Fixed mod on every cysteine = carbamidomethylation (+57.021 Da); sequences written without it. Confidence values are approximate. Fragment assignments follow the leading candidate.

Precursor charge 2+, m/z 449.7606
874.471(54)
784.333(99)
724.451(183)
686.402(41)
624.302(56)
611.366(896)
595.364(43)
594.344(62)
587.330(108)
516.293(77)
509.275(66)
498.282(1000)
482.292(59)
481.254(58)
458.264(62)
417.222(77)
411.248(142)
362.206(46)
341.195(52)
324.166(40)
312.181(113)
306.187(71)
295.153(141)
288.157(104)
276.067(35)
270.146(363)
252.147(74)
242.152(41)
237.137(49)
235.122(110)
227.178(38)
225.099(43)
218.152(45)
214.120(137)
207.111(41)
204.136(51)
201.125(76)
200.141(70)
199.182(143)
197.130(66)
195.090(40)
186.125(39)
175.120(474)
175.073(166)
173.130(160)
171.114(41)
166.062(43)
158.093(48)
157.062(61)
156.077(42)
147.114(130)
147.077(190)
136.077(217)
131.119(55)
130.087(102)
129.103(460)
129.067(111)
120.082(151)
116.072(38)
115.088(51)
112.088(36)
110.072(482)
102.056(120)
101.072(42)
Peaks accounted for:
  175.12 y1+
  312.18 y2+
  411.25 y3+
  498.28 y4+
  611.37 y5+
  306.19 y5++
  724.45 y6+
  175.07 b2+
  288.16 b3+
  158.09 y1-NH3+
  295.15 y2-NH3+
  481.25 y4-NH3+
  594.34 y5-NH3+
  157.06 b2-H2O+
  270.15 b3-H2O+
  147.08 a2+
  173.13 int SI-CO
  199.18 int II-CO
  201.13 int SI
  227.18 int II
  237.14 int VH
  324.17 int SVH
  110.07 imm. H
  112.09 imm. R-NH3
Best candidate: SSIISVHR (confident)
Mods: none
Chemical formula: C38H67N13O12
Calculated monoisotopic mass: 897.5032 Da
Error: +3.8 ppm
Intensity explained: 61%
Bond coverage: 6 of 7
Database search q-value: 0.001
Protein's organism: Candida albicans
Neutral mass: 897.507 Da
Cleavage: one end was not made by the enzyme

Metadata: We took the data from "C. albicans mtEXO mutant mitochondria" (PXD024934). The sample was obtained from Candida albicans. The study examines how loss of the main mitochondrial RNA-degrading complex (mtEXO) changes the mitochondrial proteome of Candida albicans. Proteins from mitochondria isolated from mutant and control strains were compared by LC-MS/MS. Experimental condition: material: isolated mitochondria; extract: FASP trypsin digest. Proteins were cut into peptides with trypsin. The mass spectrometer used was LTQ Orbitrap Elite, with HCD as the fragmentation method.